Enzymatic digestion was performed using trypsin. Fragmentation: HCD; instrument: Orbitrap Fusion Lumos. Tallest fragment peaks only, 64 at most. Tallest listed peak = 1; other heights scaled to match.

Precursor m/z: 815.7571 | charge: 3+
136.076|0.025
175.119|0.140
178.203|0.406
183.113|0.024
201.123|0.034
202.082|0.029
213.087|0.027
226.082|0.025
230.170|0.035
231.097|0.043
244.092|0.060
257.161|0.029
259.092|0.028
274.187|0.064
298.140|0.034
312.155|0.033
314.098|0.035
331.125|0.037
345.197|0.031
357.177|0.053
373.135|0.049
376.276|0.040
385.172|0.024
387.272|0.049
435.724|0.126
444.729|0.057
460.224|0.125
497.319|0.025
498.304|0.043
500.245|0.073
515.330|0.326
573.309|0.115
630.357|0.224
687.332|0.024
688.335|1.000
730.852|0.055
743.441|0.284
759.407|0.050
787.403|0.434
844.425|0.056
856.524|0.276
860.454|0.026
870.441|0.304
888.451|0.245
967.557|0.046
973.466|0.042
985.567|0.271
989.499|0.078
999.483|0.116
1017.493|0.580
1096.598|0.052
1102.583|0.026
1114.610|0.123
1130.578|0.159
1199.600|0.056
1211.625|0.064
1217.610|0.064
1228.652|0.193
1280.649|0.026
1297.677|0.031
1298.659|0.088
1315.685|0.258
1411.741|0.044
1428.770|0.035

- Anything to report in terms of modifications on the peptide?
  Yes. What should be reported: a TMT 6/10/11-plex tag on the N-terminus.

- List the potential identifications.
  {"(tmt)-DDLDVTELSNEELLDQLVR": "99%"}

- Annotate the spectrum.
  175.12: y1, 274.19: y2, 387.27: y3, 515.33: y4, 630.36: y5, 743.44: y6, 856.52: y7, 985.57: y8, 1114.61: y9, 1228.65: y10, 1315.69: y11, 1428.77: y12, 345.20: b1, 460.22: b2, 573.31: b3, 688.34: b4, 787.40: b5, 888.45: b6, 1017.49: b7, 1130.58: b8, 1217.61: b9, 257.16: y2-17, 497.32: y4-18, 498.30: y4-17, 967.56: y8-18, 1096.60: y9-18, 1211.63: y10-17, 1297.68: y11-18, 1298.66: y11-17, 1411.74: y12-17, 870.44: b6-18, 999.48: b7-18, 1199.60: b9-18, 759.41: a5, 860.45: a6, 989.50: a7, 1102.58: a8, 183.11: internal-VT-18, 201.12: internal-VT, 202.08: internal-SN, 213.09: internal-TE-18, 226.08: internal-NE-18, 231.10: internal-TE, 244.09: internal-NE, 259.09: internal-EE, 331.13: internal-SNE, 357.18: internal-LDQ, 373.14: internal-NEE, 230.17: intact tag